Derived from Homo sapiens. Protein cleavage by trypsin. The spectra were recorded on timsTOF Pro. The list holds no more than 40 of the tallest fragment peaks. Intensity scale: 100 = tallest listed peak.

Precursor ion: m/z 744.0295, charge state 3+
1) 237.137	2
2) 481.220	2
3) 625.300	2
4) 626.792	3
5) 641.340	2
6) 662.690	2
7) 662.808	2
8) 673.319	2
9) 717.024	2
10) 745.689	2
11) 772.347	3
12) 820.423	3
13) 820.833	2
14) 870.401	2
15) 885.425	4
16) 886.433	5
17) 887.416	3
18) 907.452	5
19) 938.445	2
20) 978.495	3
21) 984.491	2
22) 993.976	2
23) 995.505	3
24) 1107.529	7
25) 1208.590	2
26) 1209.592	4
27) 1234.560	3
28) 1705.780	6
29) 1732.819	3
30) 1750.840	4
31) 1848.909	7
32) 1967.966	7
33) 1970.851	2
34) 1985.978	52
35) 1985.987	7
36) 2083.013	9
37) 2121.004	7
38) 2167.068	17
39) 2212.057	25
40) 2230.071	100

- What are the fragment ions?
  b4 481.220; b10++ 626.792; y12++ 673.319; b6 772.347; y7 820.423; b15++ 870.401; b7 885.425; y8 907.452; y9 978.495; y17-H2O++ 984.491; y10 1107.529; y11 1208.590; y11 M+1 1209.592; b10-H2O 1234.560; y15-NH3 1732.819; y16 1848.909; y17-H2O 1967.966; b17 1970.851; y17 1985.978; y18 2083.013

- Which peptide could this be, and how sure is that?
  M[+15.9949]PHVQYIHTEASESLC[+71.0371]GLK
Probability: 99%

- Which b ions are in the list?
  b4, b6, b7, b10, b15 and b17.

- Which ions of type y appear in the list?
  y7, y8, y9, y10, y11, y12, y16, y17 and y18.

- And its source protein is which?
  Metalloproteinase inhibitor 3 (TIMP3, P35625), residues 76 to 94.

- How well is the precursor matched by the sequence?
  Calculated m/z: 744.0259; error: +4.9 ppm.